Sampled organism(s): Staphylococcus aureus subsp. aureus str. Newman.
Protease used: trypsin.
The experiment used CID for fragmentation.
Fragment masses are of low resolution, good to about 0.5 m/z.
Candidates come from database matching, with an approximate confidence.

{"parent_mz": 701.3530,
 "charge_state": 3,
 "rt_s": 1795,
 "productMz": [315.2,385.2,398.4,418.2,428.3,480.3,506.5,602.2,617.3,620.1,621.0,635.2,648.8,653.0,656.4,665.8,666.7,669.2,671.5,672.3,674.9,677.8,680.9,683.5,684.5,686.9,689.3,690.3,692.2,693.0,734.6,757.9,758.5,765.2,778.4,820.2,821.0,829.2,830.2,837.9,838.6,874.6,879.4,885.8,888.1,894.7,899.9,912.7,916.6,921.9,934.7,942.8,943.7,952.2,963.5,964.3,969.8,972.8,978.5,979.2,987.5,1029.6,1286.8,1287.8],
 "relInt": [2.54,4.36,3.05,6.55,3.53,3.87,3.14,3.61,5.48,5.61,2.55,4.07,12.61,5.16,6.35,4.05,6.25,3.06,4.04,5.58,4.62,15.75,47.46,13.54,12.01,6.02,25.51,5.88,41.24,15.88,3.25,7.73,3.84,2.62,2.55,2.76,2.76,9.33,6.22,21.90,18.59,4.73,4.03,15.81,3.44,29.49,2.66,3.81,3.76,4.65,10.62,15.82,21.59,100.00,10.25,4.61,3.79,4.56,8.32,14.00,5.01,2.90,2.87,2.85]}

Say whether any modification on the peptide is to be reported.
Yep: carbamidomethylation on C5.

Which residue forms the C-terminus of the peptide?
Lysine, K.

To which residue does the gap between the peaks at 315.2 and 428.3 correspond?
Delta = 113.1; match: leucine or isoleucine (L/I) (residue mass 113.1).

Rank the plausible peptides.
AKDIC(+57.02)FELNHTRPSATNK (0.99)

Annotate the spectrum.
952.2: y16++ | 894.7: y15++ | 837.9: y14++ | 885.8: y15-H2O++ or y15-NH3++ | 677.8: y17+++ | 829.2: y14-H2O++ or y14-NH3++ | 978.5: b17++ | 757.9: y13++ | 617.3: y6 | 874.6: y8 | 428.3: b4 | 506.5: y9++ | 315.2: b3

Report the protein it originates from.
Acetyltransferase (NWMN_2455, A0A0H3KIZ0), residues 28 to 45.

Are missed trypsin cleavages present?
Missed after K2; count 1.